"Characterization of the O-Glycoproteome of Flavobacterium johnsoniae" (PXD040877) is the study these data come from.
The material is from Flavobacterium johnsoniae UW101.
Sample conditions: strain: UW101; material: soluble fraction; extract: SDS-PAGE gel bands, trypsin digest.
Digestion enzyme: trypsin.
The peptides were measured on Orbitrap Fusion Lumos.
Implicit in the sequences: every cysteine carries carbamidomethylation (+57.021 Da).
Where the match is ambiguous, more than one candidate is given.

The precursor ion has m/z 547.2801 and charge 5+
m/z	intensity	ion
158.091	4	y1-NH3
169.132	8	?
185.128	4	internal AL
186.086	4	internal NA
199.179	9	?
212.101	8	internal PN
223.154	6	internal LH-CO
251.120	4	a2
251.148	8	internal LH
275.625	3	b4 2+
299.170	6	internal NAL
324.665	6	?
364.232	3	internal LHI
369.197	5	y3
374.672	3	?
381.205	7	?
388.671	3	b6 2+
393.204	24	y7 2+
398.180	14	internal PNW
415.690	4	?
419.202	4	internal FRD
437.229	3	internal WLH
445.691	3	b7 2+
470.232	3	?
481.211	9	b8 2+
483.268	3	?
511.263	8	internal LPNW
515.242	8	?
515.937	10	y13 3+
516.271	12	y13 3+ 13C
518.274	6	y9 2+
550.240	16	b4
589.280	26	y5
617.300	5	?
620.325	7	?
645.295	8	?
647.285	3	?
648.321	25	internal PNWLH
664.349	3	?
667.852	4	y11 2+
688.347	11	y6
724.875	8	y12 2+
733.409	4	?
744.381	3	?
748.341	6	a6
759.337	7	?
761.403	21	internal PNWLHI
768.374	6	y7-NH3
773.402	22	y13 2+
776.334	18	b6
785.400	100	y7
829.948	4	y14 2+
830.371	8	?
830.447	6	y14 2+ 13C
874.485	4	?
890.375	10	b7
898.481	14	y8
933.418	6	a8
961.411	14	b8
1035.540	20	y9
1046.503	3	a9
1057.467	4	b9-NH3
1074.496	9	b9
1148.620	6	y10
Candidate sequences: {"MFRDPENALLPNWLHIPVGYHGR": 0.99}
Formula: C126H186N36O31S | Theoretical neutral mass: 2731.3805 Da | Error: -6.0 ppm | Matched intensity: 83% | Backbone bonds with an ion: 15 of 22 | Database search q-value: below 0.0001 | From protein: fumarylacetoacetase (Fjoh_3411, A5FED7) | Position in protein: 149-171 | Species: Flavobacterium johnsoniae | Precursor neutral mass: 2731.364 Da | Residues whose order the peaks leave open: M1-D4, P5-E6, G19-Y20, H21-R23